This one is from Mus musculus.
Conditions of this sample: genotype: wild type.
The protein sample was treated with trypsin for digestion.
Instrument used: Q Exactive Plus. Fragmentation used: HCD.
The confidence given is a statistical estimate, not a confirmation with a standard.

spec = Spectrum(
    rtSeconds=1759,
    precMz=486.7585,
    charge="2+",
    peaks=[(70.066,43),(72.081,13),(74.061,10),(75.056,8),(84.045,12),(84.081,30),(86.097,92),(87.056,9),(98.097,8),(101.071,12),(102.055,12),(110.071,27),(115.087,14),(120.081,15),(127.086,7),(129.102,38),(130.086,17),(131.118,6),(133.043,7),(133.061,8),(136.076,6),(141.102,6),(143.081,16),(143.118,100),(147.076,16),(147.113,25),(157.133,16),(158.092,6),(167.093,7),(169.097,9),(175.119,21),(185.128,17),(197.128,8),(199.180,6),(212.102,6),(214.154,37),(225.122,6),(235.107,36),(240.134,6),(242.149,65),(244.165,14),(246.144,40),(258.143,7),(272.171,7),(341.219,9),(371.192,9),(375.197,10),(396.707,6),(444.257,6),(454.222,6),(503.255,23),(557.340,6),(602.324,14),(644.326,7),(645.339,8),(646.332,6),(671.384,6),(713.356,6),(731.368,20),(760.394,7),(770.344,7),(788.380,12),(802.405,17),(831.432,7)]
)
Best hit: [Carbamidomethyl]-IAEVGAGGNK, 80%
Fragment matches:
imm V	72.081
imm E-H2O	84.045
imm K-NH3	84.081
imm L/I	86.097
imm N	87.056
imm E	102.055
y1-H2O	129.102
y1-NH3	130.086
a1	143.118
y1	147.113
a2	214.154
b2	242.149
b3	371.192
y4	375.197
y6	503.255
y7	602.324
y8-H2O	713.356
y8	731.368
y9	802.405